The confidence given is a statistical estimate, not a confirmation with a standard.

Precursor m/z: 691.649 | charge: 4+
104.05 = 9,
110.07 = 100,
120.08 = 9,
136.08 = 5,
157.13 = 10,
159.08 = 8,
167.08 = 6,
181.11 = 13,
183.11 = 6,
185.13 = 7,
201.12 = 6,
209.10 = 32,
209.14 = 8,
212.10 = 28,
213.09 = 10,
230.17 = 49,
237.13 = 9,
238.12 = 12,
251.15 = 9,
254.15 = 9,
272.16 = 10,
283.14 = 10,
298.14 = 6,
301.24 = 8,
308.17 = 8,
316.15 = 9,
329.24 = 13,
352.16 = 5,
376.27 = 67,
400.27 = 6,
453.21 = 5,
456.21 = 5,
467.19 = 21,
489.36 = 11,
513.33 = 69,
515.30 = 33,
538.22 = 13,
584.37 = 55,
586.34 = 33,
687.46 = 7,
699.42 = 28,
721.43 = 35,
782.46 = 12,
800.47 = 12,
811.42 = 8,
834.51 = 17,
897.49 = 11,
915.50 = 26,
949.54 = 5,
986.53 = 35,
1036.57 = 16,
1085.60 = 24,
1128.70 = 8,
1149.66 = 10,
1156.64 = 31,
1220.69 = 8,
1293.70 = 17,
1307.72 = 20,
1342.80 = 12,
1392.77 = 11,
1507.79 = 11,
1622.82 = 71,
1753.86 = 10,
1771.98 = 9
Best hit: (+229.16)-VELEAK(+229.16)VDSLNDEINFLK(+229.16)
Confidence in the match: good, 90%
Calculated mass: 2762.5674 Da; Share of listed intensity explained: 16%; Protein match: Keratin, type II cytoskeletal 4 (KRT4, P19013); Location: 256-273; Protein's organism: Homo sapiens; Measured neutral mass: 2762.567 Da; Order not fixed by the main ion series: E2-K6, V7-D8, S9-D12, E13-F16
Annotated peaks:
104.05 = 9 = ?,
110.07 = 100 = ?,
120.08 = 9 = immonium F,
136.08 = 5 = ?,
157.13 = 10 = ?,
159.08 = 8 = ?,
167.08 = 6 = ?,
181.11 = 13 = ?,
183.11 = 6 = ?,
185.13 = 7 = ?,
201.12 = 6 = ?,
209.10 = 32 = ?,
209.14 = 8 = ?,
212.10 = 28 = ?,
213.09 = 10 = ?,
230.17 = 49 = tag ion,
237.13 = 9 = ?,
238.12 = 12 = ?,
251.15 = 9 = ?,
254.15 = 9 = ?,
272.16 = 10 = ?,
283.14 = 10 = ?,
298.14 = 6 = ?,
301.24 = 8 = a1,
308.17 = 8 = ?,
316.15 = 9 = ?,
329.24 = 13 = b1,
352.16 = 5 = ?,
376.27 = 67 = y1,
400.27 = 6 = ?,
453.21 = 5 = ?,
456.21 = 5 = ?,
467.19 = 21 = ?,
489.36 = 11 = y2,
513.33 = 69 = ?,
515.30 = 33 = ?,
538.22 = 13 = ?,
584.37 = 55 = ?,
586.34 = 33 = ?,
687.46 = 7 = ?,
699.42 = 28 = ?,
721.43 = 35 = ?,
782.46 = 12 = ?,
800.47 = 12 = ?,
811.42 = 8 = ?,
834.51 = 17 = ?,
897.49 = 11 = ?,
915.50 = 26 = ?,
949.54 = 5 = ?,
986.53 = 35 = ?,
1036.57 = 16 = ?,
1085.60 = 24 = ?,
1128.70 = 8 = b6,
1149.66 = 10 = ?,
1156.64 = 31 = ?,
1220.69 = 8 = ?,
1293.70 = 17 = ?,
1307.72 = 20 = ?,
1342.80 = 12 = b8,
1392.77 = 11 = ?,
1507.79 = 11 = ?,
1622.82 = 71 = ?,
1753.86 = 10 = ?,
1771.98 = 9 = b12

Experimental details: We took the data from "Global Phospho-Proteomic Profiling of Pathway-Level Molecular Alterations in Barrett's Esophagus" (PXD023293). This one is from Homo sapiens. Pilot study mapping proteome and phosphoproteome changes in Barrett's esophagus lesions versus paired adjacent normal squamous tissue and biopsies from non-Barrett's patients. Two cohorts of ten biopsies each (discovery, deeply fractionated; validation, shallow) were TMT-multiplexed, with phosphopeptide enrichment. The sample: material: esophageal biopsy; multiplexed: Barrett's esophagus, paired adjacent normal and non-Barrett's control biopsies. Protein digestion was performed with trypsin. Analysis was carried out on Q Exactive HF-X. The software merged each recognised isotope cluster into one peak at charge 1.